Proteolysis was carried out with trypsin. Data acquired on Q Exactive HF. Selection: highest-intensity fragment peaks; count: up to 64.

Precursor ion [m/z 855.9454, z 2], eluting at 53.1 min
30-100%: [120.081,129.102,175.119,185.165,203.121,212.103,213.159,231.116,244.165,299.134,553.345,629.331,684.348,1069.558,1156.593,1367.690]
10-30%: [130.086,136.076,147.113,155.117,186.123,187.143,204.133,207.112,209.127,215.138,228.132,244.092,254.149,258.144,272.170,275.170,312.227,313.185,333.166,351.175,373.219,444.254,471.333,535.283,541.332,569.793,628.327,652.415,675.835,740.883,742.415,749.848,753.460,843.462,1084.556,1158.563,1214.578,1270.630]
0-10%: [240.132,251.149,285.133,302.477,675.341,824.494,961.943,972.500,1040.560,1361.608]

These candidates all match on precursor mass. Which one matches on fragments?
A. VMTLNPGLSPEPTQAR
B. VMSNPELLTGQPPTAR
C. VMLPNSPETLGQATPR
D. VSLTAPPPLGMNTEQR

C - VMLPNSPETLGQATPR.

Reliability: confident
Annotation:
1069.558,y(10)
1367.690,y(13)
231.116,b(2)
299.134,internal-PNS
684.348,y(13)^2
203.121,a(2)
1156.593,y(11)
629.331,y(6)
175.119,y(1)
272.170,y(2)
535.283,y(10)^2
843.462,y(8)
1270.630,y(12)
373.219,y(3)
742.415,y(7)
740.883,y(14)^2
444.254,y(4)
675.835,y(13)-NH3^2
569.793,y(11)-H2O^2
675.341,y(13)-H2O^2
972.500,y(9)